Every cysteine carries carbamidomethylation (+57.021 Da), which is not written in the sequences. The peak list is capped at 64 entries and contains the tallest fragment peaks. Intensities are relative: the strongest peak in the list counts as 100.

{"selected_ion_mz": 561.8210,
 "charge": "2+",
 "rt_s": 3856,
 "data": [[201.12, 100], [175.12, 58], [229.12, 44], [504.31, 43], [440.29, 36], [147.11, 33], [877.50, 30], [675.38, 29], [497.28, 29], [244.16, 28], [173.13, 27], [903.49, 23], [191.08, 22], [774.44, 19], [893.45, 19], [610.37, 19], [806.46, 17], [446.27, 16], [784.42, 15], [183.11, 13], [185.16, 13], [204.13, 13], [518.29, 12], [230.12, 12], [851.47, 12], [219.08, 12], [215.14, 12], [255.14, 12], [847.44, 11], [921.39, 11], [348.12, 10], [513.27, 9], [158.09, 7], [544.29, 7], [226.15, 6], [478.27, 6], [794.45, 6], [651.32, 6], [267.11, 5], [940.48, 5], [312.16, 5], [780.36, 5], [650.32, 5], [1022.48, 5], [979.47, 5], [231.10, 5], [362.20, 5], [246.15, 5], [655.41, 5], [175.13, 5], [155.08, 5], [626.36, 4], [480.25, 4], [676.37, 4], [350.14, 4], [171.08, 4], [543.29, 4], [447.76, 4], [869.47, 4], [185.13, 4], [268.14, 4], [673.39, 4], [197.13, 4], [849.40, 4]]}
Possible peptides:
1) DLAGRLPAGPR (almost certain, 99%)
Modifications: none
Formula: C48H83N17O14
Theoretical neutral mass: 1121.6305 Da
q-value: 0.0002
Taxon: Homo sapiens
Observed mass: 1121.627 Da
Peak assignments: 175.12 (y1), 497.28 (y5), 610.37 (y6), 447.76 (y9^2), 504.31 (y10^2), 229.12 (b2), 513.27 (b5), 626.36 (b6), 794.45 (b8), 851.47 (b9), 158.09 (y1-NH3), 255.14 (y2-NH3), 312.16 (y3-NH3), 480.25 (y5-NH3), 806.46 (y8-NH3), 877.50 (y9-NH3), 201.12 (a2), 155.08 (GP internal), 185.13 (LA internal)

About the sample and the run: organism=Homo sapiens. Conditions of this sample: material: primary meningeal cells; extract: tryptic digest, total proteome. Enzyme used for proteolysis: trypsin. Instrument of acquisition: Q Exactive HF.